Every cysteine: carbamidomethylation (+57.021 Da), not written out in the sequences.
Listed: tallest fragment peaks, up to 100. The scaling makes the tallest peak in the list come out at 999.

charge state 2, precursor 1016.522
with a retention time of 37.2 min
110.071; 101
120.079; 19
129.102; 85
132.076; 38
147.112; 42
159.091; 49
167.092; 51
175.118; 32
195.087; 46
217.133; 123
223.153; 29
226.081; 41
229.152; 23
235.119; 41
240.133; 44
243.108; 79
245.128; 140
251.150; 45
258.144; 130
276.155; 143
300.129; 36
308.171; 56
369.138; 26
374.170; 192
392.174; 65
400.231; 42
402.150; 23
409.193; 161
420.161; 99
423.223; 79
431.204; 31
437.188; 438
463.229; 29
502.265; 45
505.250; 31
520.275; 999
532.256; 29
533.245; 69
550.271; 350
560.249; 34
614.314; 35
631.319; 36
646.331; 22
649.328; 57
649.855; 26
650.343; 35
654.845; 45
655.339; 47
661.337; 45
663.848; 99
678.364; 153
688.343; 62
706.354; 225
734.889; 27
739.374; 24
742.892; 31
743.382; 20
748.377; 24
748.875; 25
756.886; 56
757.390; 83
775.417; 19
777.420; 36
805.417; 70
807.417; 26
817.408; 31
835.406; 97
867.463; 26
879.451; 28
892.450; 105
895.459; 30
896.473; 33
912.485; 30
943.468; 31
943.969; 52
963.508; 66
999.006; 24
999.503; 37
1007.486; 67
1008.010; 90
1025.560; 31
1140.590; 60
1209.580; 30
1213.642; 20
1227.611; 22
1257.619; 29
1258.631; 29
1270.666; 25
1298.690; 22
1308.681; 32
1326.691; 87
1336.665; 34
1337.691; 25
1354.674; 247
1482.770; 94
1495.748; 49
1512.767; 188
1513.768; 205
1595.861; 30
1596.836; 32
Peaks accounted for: 110.071 (imm(H)), 120.079 (imm(F)), 129.102 (y(1)-H2O), 147.112 (y(1)), 159.091 (imm(W)), 167.092 (GH-CO internal), 195.087 (GH internal), 217.133 (PF-CO internal), 223.153 (HI-CO internal), 226.081 (b(2)-NH3), 235.119 (PH internal), 243.108 (b(2)), 245.128 (PF internal), 251.150 (HI internal), 258.144 (y(2)-H2O), 276.155 (y(2)), 300.129 (b(3)), 308.171 (GHI internal), 374.170 (PFE internal), 409.193 (a(4)), 420.161 (b(4)-NH3), 423.223 (y(3)), 431.204 (WPF internal), 437.188 (b(4)), 463.229 (PHID internal), 502.265 (y(4)-H2O), 520.275 (y(4)), 532.256 (b(5)-H2O), 533.245 (b(5)-NH3), 550.271 (b(5)), 560.249 (WPFE internal), 614.314 (b(11)++), 649.328 (PHIDSV internal), 654.845 (b(12)-H2O++), 655.339 (b(12)-NH3++), 661.337 (b(6)-NH3), 663.848 (b(12)++), 678.364 (b(6)), 688.343 (y(5)-H2O), 706.354 (y(5)), 748.377 (b(13)-NH3++), 748.875 (b(13)-NH3++ iso1), 756.886 (b(13)++), 757.390 (b(13)++ iso1), 775.417 (b(7)), 805.417 (y(6)), 892.450 (y(7)), 912.485 (b(8)), 943.468 (b(16)++), 943.969 (b(16)++ iso1), 1007.486 (y(8)), 1008.010 (prec-NH3++), 1025.560 (b(9)), 1140.590 (b(10)), 1227.611 (b(11)), 1257.619 (y(10)), 1258.631 (y(10) iso1), 1298.690 (a(12)), 1308.681 (b(12)-H2O), 1326.691 (b(12)), 1336.665 (y(11)-H2O), 1354.674 (y(11)), 1482.770 (y(12)), 1495.748 (b(13)-NH3), 1512.767 (b(13)), 1513.768 (b(13) iso1), 1595.861 (y(13))
ID: NQGHIKPHIDSVWPFEK
Est. probability: 99%
Mods: none
Formula: C94H138N26O25
Monoisotopic mass: 2031.0326 Da
Matched intensity: 85%
Bonds covered: 15 of 16

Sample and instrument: In terms of species, the sample is from Homo sapiens. Recorded for this sample: run type: fraction series; strain: HCCLM3; material: cells; health: hepatocellular carcinoma; method: Q Exactive, data-dependent LC-MS/MS. Ion dissociation was performed by HCD.